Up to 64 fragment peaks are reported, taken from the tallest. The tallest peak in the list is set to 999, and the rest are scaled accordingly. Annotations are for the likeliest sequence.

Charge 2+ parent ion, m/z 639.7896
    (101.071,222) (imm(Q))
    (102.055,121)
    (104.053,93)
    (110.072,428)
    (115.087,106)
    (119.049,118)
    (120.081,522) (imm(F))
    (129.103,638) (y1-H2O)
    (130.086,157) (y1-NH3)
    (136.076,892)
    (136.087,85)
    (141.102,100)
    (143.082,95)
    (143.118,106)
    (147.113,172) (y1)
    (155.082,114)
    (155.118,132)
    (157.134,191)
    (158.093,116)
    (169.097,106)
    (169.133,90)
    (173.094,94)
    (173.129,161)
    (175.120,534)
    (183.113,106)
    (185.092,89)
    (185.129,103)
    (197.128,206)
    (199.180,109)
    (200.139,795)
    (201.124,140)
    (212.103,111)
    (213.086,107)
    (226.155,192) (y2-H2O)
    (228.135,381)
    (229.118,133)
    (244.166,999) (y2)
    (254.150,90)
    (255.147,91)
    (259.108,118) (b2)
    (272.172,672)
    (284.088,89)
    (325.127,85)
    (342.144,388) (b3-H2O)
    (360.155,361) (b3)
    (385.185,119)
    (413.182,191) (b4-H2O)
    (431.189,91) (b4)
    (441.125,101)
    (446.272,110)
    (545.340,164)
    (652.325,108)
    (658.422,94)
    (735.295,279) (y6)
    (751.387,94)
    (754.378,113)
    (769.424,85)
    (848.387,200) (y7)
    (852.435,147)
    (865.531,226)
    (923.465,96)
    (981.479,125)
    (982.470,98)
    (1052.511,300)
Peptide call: [Gln->pyro-Glu]-QFTALDC[Carbamidomethyl]TDPK, probability 99%
Molecular formula: C55H83N13O20S | Precursor mass error: +3.8 ppm | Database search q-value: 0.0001 | Protein: Protein translocase subunit SecD (secD, A0ABY6I5T5) | Species: Streptomyces peucetius | Measured neutral mass: 1277.565 Da | Order not shown by the fragments: Q1-F2, D6-D9

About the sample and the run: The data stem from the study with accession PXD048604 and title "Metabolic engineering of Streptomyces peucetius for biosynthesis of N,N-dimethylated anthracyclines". This sample is of Streptomyces peucetius subsp. caesius origin. Protease for the digest: trypsin. Peptides were fragmented with HCD and the spectra were recorded on Q Exactive HF.